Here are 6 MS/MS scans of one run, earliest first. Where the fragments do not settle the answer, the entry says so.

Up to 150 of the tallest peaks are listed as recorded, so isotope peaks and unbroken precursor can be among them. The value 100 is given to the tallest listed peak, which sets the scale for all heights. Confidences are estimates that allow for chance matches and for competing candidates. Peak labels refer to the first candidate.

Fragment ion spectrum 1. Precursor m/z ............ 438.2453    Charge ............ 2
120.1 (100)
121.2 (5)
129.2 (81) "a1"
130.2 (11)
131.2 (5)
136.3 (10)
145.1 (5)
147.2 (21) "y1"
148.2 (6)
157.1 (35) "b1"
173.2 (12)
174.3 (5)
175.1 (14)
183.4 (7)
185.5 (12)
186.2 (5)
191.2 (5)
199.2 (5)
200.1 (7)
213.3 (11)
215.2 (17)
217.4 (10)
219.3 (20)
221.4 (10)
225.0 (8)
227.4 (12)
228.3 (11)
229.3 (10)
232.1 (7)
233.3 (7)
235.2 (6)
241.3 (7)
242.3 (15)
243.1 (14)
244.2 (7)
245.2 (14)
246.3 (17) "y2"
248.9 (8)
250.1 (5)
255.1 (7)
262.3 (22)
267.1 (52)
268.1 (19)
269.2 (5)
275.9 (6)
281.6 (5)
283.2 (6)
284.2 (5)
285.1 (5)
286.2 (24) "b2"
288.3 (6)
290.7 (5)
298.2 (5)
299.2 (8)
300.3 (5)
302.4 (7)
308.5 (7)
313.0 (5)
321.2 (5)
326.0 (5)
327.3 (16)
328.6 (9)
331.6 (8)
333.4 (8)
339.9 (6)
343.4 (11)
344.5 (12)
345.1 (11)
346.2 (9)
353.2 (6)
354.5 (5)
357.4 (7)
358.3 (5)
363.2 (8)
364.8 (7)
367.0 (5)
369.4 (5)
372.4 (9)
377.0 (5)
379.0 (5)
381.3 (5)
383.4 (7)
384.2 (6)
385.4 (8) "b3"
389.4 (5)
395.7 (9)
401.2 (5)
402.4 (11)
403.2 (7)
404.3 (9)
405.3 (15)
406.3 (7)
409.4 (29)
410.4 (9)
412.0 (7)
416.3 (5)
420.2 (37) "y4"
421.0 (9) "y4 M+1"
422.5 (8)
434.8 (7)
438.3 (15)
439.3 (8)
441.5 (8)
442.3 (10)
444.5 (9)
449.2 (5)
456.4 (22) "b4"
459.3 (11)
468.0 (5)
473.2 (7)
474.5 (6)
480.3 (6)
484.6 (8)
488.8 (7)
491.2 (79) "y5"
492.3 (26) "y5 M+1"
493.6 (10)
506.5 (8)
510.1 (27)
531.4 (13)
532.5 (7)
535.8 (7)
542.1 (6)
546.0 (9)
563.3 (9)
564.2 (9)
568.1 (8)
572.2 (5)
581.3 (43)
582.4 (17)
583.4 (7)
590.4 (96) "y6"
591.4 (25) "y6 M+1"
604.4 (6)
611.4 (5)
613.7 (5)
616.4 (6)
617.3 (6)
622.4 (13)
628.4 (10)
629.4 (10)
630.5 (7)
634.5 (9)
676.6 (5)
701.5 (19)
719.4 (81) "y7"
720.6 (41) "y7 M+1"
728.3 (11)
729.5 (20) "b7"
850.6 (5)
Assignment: [Carbamyl]-IEVASSVK [90%]
Calculated monoisotopic mass: 874.4760 Da
Precursor error: +0.1 ppm
Backbone bonds with an ion: 6 of 7
Precursor neutral mass: 874.476 Da
Residues the ladder does not order: none

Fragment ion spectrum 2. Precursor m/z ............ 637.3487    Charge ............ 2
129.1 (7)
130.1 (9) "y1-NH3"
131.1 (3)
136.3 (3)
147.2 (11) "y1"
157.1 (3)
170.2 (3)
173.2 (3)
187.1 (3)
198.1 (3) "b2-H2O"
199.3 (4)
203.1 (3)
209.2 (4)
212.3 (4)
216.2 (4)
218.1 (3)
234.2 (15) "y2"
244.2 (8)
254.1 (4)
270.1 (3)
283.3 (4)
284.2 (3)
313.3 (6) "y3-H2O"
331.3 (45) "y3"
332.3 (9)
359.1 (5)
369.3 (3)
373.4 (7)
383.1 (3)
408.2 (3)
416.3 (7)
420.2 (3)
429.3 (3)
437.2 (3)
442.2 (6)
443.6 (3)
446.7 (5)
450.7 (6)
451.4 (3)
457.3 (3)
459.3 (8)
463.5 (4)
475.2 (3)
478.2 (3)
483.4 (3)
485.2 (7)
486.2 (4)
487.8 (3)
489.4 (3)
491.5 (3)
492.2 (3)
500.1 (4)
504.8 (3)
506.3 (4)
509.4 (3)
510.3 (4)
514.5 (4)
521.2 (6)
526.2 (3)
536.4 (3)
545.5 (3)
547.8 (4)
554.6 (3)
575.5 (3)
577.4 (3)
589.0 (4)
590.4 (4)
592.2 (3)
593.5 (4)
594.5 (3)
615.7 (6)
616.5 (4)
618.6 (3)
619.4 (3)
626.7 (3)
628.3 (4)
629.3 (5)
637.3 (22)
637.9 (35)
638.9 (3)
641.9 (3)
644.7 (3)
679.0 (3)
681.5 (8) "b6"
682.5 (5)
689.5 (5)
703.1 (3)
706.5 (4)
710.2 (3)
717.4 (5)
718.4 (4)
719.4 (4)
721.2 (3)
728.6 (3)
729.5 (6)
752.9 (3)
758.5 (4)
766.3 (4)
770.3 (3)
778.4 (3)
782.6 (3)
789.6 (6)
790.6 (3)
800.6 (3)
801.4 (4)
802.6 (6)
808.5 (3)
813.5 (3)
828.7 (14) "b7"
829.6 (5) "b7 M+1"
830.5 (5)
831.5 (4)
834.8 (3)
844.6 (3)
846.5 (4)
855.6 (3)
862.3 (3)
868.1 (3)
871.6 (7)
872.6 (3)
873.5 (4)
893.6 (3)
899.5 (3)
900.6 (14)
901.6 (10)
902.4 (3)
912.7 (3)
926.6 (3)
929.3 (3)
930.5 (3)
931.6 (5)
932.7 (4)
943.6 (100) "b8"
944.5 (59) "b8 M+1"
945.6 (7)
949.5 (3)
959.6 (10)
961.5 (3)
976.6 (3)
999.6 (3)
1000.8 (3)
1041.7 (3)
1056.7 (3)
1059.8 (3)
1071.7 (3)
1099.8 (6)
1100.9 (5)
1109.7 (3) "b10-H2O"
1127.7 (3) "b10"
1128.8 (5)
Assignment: [Carbamyl]-ATIRPVFDPSK [70%]
Precursor neutral mass: 1272.683 Da

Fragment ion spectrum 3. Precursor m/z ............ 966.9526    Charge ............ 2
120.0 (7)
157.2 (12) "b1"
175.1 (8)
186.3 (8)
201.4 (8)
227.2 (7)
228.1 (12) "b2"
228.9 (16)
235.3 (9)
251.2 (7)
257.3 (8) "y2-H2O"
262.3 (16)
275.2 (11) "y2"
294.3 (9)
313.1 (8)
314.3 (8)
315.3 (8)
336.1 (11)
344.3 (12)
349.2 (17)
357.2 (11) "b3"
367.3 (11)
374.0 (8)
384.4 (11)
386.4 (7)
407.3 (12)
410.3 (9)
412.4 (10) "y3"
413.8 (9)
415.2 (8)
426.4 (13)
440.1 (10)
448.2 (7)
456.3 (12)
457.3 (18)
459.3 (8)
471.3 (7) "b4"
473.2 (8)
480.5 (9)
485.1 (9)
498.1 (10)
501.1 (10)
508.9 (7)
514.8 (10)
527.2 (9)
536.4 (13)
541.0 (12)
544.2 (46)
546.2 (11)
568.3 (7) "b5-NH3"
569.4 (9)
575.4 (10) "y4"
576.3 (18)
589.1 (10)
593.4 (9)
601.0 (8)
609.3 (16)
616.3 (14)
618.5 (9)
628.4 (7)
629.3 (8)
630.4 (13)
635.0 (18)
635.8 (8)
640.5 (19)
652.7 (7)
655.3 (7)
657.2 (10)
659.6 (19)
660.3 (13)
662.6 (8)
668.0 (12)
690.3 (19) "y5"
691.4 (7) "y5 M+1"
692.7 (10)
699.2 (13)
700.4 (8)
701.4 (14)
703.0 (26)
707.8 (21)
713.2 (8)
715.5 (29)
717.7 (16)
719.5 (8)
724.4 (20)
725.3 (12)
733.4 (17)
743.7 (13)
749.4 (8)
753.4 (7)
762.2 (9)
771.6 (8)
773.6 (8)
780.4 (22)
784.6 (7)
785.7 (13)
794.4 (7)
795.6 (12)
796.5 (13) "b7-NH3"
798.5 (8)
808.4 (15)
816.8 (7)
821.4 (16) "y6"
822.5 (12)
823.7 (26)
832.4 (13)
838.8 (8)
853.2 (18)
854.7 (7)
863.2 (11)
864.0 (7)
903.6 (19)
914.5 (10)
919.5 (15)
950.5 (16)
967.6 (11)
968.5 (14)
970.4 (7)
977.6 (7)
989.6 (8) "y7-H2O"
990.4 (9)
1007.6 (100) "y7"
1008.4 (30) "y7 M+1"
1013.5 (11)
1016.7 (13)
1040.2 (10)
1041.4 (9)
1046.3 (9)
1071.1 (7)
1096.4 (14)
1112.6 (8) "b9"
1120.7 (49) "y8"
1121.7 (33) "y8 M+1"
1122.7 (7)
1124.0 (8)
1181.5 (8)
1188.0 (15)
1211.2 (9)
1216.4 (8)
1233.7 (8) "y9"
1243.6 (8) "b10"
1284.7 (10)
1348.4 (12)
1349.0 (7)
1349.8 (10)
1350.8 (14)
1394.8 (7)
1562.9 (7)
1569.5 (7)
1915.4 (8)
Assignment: [Carbamyl]-IAENNDLLWMDYHQK [80%]
Precursor neutral mass: 1931.891 Da

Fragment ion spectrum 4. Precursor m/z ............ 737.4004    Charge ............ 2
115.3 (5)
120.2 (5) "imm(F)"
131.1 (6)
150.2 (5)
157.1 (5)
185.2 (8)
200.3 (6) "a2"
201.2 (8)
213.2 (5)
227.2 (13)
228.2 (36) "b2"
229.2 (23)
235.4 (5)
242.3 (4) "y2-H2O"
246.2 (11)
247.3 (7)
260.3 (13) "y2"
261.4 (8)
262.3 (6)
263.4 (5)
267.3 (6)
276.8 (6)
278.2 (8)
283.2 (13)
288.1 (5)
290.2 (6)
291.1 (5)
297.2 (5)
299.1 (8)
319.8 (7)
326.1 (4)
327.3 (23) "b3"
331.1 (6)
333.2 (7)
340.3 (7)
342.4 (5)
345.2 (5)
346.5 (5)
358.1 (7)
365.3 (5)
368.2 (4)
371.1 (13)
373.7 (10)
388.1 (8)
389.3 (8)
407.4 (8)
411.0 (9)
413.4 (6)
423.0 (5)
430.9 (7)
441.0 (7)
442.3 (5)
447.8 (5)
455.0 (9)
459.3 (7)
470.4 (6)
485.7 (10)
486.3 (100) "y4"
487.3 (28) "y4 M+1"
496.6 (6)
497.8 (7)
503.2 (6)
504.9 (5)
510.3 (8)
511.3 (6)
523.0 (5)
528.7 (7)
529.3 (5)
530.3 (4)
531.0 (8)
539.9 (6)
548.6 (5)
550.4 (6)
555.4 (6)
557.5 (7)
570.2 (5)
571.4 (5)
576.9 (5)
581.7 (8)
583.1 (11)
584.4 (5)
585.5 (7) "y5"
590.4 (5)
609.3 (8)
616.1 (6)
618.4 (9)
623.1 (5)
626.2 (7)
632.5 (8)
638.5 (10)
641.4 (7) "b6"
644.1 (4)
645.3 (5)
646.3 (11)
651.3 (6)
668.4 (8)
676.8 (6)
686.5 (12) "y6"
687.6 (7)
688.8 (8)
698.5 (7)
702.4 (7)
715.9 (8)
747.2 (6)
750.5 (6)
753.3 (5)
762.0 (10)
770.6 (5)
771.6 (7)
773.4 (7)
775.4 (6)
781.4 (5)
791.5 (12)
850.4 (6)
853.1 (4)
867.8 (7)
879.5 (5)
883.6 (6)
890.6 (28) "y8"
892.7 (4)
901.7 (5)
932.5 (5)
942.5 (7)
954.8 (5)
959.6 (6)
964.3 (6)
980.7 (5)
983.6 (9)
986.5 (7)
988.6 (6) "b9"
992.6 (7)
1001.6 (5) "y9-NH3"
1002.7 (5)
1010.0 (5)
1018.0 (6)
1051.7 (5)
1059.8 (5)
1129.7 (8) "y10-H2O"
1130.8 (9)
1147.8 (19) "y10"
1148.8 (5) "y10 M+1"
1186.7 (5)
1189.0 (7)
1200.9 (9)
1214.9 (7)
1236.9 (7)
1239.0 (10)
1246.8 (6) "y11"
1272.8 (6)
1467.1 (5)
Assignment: [Carbamyl]-ALVEQGFTVPEIK [85%]
Calculated monoisotopic mass: 1472.7875 Da
Precursor error: -0.8 ppm
Backbone bonds with an ion: 8 of 12
Precursor neutral mass: 1472.786 Da
Residues the ladder does not order: A1-L2, E4-Q5, P10-E11, I12-K13

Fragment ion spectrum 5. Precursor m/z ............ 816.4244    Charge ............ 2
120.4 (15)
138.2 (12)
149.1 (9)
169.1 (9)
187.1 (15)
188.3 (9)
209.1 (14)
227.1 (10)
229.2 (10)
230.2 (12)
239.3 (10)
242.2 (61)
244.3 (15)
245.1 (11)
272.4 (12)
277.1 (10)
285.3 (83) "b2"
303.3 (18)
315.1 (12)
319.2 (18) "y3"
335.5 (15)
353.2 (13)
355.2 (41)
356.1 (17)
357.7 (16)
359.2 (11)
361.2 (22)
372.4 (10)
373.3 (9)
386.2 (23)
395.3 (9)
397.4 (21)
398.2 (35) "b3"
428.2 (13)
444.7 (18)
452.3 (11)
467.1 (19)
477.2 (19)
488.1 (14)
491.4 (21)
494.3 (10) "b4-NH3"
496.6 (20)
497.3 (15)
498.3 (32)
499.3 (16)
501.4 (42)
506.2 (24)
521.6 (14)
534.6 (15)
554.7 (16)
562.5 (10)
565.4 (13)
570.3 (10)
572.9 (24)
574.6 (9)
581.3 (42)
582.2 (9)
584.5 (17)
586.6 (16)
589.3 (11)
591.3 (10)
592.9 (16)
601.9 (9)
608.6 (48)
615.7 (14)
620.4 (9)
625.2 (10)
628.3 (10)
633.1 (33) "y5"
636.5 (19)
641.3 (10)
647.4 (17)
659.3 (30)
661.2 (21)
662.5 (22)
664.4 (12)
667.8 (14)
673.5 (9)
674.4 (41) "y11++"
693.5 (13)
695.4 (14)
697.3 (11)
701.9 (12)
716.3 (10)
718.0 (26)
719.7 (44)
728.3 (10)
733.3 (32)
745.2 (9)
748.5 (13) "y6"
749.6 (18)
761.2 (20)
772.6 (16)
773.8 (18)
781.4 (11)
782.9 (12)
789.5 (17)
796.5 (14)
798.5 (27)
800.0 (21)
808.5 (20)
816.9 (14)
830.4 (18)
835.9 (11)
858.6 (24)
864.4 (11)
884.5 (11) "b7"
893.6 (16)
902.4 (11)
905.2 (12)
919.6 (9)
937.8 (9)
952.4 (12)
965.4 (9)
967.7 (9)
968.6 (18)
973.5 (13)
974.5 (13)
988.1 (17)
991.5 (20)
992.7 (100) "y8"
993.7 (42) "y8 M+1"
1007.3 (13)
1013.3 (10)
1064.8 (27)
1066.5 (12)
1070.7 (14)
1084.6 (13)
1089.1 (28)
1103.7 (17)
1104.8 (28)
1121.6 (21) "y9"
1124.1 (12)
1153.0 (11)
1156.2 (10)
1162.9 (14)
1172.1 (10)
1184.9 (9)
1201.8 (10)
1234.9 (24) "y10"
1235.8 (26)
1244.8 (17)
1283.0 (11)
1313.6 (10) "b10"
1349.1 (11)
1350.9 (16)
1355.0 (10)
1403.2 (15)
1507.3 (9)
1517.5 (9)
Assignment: [Carbamyl]-LQLLEPFDKWDGK [85%]
Calculated monoisotopic mass: 1630.8355 Da
Precursor error: -0.8 ppm
Backbone bonds with an ion: 7 of 12
Precursor neutral mass: 1630.834 Da
Residues the ladder does not order: L1-Q2, P6-F7, K9-W10, D11-K13

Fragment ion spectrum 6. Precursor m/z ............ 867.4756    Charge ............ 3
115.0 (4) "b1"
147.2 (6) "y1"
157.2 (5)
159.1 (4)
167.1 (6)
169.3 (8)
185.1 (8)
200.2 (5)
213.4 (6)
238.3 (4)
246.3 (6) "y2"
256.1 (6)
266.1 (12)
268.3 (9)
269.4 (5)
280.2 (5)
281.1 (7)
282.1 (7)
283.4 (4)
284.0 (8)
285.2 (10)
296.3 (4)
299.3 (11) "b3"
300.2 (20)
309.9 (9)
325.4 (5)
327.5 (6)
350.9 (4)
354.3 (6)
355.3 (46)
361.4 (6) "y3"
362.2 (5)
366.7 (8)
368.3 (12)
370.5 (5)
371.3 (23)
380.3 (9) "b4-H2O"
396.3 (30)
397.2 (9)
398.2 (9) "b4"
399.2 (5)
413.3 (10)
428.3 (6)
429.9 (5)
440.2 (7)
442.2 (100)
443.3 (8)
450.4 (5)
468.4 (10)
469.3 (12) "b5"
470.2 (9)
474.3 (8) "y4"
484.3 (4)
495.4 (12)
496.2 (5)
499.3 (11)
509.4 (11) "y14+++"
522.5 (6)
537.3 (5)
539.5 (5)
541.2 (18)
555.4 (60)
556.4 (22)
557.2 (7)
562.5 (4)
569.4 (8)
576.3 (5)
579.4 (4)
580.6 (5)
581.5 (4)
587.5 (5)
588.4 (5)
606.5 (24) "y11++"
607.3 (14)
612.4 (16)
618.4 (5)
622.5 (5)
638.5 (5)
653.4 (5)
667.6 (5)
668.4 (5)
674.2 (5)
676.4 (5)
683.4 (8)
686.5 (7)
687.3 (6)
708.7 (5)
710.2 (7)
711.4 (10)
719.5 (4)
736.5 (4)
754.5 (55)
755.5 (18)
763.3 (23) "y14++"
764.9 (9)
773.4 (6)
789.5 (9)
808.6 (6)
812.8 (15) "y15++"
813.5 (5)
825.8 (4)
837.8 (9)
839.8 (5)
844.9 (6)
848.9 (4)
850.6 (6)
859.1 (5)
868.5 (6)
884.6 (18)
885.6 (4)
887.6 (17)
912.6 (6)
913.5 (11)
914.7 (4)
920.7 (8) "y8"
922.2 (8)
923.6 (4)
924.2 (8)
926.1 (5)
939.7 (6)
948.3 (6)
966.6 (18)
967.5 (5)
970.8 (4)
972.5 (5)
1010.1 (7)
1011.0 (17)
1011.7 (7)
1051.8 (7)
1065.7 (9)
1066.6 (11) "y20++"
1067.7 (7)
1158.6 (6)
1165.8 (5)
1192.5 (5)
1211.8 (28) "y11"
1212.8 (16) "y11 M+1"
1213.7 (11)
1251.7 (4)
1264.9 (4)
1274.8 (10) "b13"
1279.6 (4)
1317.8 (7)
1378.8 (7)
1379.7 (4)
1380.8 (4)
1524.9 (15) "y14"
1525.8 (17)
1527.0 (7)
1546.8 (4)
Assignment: [Carbamyl]-APSVALPVAQVPTDPGHFSVLLDVK [85%]
Calculated monoisotopic mass: 2599.4010 Da
Precursor error: +1.5 ppm
Backbone bonds with an ion: 13 of 24
Precursor neutral mass: 2599.405 Da
Residues the ladder does not order: P2-S3, L6-Q10, P12-T13, P15-H17, F18-L21

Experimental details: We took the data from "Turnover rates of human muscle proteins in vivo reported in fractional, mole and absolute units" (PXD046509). The sample material stems from Homo sapiens. Three physically active volunteers drank deuterium oxide daily for 12 days, with vastus lateralis biopsies taken on days 8 and 12. Label-free proteomics measured protein abundance and fractional turnover from peptide mass isotopomer changes, to compare turnover in fractional, molar and absolute units. Experimental condition: material: vastus lateralis muscle; clinical group: healthy, physically active; treatment: daily deuterium oxide (D2O) intake; time: day 8 of D2O intake. The protease used was trypsin. The instrument was Q Exactive HF, and the fragmentation method was HCD. The fragment scans are low resolution (about ±0.5 m/z).